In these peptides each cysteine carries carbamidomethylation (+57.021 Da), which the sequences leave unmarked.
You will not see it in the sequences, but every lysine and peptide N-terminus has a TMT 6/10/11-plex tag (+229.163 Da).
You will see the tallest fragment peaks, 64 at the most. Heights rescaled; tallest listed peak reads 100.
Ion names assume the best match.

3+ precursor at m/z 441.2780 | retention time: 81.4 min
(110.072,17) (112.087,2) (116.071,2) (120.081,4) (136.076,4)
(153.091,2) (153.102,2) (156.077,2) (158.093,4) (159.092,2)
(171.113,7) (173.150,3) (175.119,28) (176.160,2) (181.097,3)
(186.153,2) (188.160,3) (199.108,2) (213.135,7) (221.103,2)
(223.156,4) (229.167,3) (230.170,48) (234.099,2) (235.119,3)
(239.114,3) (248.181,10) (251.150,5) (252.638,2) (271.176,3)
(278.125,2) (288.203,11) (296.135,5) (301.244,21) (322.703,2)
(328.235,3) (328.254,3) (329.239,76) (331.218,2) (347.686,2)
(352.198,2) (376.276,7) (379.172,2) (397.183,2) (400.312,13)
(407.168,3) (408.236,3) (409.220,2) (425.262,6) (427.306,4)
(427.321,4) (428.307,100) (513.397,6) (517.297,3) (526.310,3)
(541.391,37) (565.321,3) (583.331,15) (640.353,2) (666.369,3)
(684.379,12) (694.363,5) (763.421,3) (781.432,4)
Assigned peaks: 110.072 [immonium H], 112.087 [immonium R-17], 158.093 [y1-17], 171.113 [PT-28 internal], 175.119 [y1], 181.097 [PT-18 internal], 199.108 [PT internal], 213.135 [y3^2], 221.103 [TH-18 internal], 223.156 [HI-28 internal], 230.170 [cleaved tag], 239.114 [TH internal], 251.150 [HI internal], 271.176 [y2-17], 278.125 [GTH-18 internal], 288.203 [y2], 296.135 [GTH internal], 301.244 [a1], 329.239 [b1], 352.198 [THI internal], 397.183 [TGTH internal], 400.312 [a2], 408.236 [y3-17], 409.220 [GTHI internal], 425.262 [y3], 428.307 [b2], 513.397 [a3], 526.310 [y4], 541.391 [b3], 565.321 [y5-18], 583.331 [y5], 666.369 [y6-18], 684.379 [y6], 763.421 [y7-18], 781.432 [y7]
First choice: VVLPTGTHIR (prob. 99%)
Formula: C57[13C]4H105N16[15N]O15; Theoretical neutral mass: 1320.8081 Da; Precursor error: +3.1 ppm; Explained intensity: 83%; Bond coverage: 9 of 9; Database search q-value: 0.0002; Species: Emiliania huxleyi; Observed mass: 1320.812 Da; Stretches of unproven order: none

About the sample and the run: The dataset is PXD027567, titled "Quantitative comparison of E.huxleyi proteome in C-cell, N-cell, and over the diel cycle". Species: Emiliania huxleyi. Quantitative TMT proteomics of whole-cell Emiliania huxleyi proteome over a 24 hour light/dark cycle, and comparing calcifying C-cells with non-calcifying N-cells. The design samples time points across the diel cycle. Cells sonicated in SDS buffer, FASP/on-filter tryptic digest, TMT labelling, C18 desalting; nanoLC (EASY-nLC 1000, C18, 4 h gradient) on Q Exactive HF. Digested with trypsin. Precursors were fragmented using HCD; instrument: Q Exactive HF.